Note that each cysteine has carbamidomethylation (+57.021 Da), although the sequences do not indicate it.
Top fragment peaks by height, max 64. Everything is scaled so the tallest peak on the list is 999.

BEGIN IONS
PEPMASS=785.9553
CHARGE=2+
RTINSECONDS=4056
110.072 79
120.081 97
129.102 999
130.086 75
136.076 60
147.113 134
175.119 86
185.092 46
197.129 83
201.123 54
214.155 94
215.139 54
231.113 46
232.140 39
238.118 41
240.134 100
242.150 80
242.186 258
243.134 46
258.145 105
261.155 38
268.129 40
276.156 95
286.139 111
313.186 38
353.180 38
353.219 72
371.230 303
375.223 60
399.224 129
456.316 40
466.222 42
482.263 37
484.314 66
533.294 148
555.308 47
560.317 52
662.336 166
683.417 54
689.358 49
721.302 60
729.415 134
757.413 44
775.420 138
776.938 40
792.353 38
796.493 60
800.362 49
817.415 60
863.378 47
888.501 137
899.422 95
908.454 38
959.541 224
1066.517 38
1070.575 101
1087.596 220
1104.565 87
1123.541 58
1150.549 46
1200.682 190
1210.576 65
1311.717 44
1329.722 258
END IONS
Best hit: LKEIQALIEGTVEK - very high, 99%
Mods: none; Chemical formula: C70H123N17O23; Matched intensity: 69%; Bonds covered: 12 of 13; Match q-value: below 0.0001; Residues the ladder does not order: G10-T11
Explained peaks: y1 (147.113), y2 (276.156), y3 (375.223), y5 (533.294), y6 (662.336), y7 (775.420), y8 (888.501), y9 (959.541), y10 (1087.596), y11 (1200.682), y12 (1329.722), y13++ (729.415), b2 (242.186), b3 (371.230), b4 (484.314), b7 (796.493), y1-H2O (129.102), y1-NH3 (130.086), y2-H2O (258.145), y7-H2O (757.413), y10-NH3 (1070.575), y12-H2O (1311.717), b3-H2O (353.219), a4 (456.316), int. TV (201.123), int. IQ-CO (214.155), int. EI-CO (215.139), int. IQ (242.150), int. EI (243.134), int. IQA (313.186)
Probably co-isolated: EHIGESFVPSAVSSLQESGALGR (3+, m/z 786.40): y1 (175.119), y2 (232.140), y6 (560.317), y7 (689.358), b7 (800.362), y8 (817.415), b8 (899.422), y11 (1104.565)

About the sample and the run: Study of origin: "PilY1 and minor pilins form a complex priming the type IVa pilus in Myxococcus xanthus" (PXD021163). Species of origin: Myxococcus xanthus DK 1622. Experimental condition: strain: DK1622 derivative. Protease used: trypsin. Mass spectrometer used: Q Exactive.